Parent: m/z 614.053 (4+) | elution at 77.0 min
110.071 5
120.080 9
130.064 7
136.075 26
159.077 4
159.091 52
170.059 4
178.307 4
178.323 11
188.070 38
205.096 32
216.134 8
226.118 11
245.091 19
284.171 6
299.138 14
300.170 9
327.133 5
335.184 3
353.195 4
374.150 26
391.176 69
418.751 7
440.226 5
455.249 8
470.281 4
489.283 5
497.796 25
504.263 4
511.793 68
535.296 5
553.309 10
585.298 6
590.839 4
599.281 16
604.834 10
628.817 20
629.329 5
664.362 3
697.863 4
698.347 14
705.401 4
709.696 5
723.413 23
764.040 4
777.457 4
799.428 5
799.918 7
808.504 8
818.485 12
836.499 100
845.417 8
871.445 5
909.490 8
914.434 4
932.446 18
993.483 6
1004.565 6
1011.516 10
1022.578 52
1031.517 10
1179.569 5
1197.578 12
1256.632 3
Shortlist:
1. YYLYHGLTWPQVSFVAEDHK: very strong, 99%
Calculated monoisotopic mass: 2452.1852 Da | Matched intensity: 27% | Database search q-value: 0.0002 | Observed mass: 2452.183 Da | Order not fixed by the main ion series: Y4-W9, P10-Q11, A16-D18, H19-K20
Ion assignments: 284.171 (y(2)), 599.281 (y(5)), 698.347 (y(6)), 845.417 (y(7)), 932.446 (y(8)), 1031.517 (y(9)), 1256.632 (y(11)), 628.817 (y(11) 2+), 709.696 (y(18) 3+), 764.040 (y(19) 3+), 327.133 (b(2)), 440.226 (b(3)), 1197.578 (b(9)), 914.434 (y(8)-H2O), 993.483 (b(8)-H2O), 1179.569 (b(9)-H2O), 299.138 (a(2)), 110.071 (immonium H), 120.080 (immonium F), 136.075 (immonium Y), 159.091 (immonium W)

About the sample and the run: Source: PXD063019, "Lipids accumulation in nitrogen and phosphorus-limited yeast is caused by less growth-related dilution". Species listed for the study: Yarrowia lipolytica and Rhodotorula toruloides. Experimental condition: strain: IFO0880; material: cells; method: label-free data-dependent acquisition, Orbitrap Fusion Lumos. Proteins were cut into peptides with trypsin. Fragmentation method: HCD.